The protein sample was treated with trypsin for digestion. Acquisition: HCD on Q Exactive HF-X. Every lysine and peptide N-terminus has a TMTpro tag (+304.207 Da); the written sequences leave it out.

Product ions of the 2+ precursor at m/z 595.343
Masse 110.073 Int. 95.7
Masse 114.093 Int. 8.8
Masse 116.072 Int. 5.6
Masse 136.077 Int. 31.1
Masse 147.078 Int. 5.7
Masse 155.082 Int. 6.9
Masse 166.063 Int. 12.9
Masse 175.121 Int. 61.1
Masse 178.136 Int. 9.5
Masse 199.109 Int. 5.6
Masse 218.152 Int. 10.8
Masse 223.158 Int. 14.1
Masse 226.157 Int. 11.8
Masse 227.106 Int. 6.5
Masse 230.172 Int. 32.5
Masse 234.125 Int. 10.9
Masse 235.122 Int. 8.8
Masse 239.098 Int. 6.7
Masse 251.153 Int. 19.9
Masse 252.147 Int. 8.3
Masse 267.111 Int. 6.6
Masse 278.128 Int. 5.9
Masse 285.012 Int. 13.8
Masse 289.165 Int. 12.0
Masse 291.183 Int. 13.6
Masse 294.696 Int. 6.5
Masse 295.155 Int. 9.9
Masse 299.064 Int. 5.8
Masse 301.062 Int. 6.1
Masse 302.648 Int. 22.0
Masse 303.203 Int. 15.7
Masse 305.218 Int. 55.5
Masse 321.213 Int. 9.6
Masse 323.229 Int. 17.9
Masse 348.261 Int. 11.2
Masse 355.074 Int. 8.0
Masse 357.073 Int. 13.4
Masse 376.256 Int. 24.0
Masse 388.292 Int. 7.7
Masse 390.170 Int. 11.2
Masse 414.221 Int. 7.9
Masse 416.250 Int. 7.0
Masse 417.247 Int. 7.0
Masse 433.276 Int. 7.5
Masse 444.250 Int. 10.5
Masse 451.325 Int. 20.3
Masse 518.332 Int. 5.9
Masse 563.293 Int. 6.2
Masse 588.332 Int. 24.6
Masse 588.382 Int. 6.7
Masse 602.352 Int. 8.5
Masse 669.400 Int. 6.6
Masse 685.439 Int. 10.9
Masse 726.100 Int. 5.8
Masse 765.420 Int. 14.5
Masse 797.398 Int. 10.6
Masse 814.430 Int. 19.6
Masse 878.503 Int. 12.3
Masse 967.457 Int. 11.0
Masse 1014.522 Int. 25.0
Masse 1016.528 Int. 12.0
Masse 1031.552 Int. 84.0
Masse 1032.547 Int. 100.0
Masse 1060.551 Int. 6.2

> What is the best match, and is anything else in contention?
APEYLHR
Confidence: probable
Other contenders: nothing close

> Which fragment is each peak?
110.073	Imm-H
136.077	Imm-Y
175.121	y1
295.155	y2-NH3
305.218	tag ion
348.261	a1
376.256	b1
390.170	internal PEY
414.221	internal YLH
588.332	y4
602.352	b3
765.420	b4
797.398	y6-NH3
814.430	y6
878.503	b5

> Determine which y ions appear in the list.
y1, y4 and y6.

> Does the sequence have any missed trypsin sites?
None were missed.

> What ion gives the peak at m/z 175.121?
m/z: 175.121 | Ion: y1 | Description: the last residue (R), charge 1+

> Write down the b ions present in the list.
b1, b3, b4 and b5.